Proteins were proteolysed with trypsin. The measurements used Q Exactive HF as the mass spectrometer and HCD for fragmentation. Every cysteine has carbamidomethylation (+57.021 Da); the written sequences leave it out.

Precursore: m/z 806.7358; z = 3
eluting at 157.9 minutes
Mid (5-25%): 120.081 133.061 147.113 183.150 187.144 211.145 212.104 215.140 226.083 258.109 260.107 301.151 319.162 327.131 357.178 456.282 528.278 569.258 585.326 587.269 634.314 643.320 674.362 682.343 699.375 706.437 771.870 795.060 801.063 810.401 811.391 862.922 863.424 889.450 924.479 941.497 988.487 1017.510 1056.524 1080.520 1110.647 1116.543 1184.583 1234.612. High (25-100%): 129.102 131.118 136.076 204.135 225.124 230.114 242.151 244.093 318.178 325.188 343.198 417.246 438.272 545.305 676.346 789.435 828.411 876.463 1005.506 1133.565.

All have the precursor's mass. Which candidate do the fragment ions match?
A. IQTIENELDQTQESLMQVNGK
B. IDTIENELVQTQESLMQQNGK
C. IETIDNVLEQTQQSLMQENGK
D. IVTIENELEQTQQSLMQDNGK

Pick A, IQTIENELDQTQESLMQVNGK.

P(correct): 99%
Fragment matches:
| m/z | ion |
|---|---|
| 147.113 | y1 |
| 204.135 | y2 |
| 318.178 | y3 |
| 417.246 | y4 |
| 545.305 | y5 |
| 676.346 | y6 |
| 789.435 | y7 |
| 876.463 | y8 |
| 1005.506 | y9 |
| 1133.565 | y10 |
| 1234.612 | y11 |
| 242.151 | b2 |
| 343.198 | b3 |
| 456.282 | b4 |
| 585.326 | b5 |
| 699.375 | b6 |
| 828.411 | b7 |
| 941.497 | b8 |
| 1056.524 | b9 |
| 1184.583 | b10 |
| 129.102 | y1-H2O |
| 301.151 | y3-NH3 |
| 528.278 | y5-NH3 |
| 988.487 | y9-NH3 |
| 1116.543 | y10-NH3 |
| 1080.520 | y19-NH3^2 |
| 225.124 | b2-NH3 |
| 325.188 | b3-H2O |
| 438.272 | b4-H2O |
| 682.343 | b6-NH3 |
| 810.401 | b7-H2O |
| 811.391 | b7-NH3 |
| 801.063 | parent-NH3^3 |
| 187.144 | TI-CO internal |
| 212.104 | QT-H2O internal |
| 215.140 | TI internal |
| 226.083 | EN-H2O internal |
| 230.114 | QT internal |
| 244.093 | EN internal |
| 258.109 | QE internal |
| 260.107 | MQ internal |
| 357.178 | IEN internal |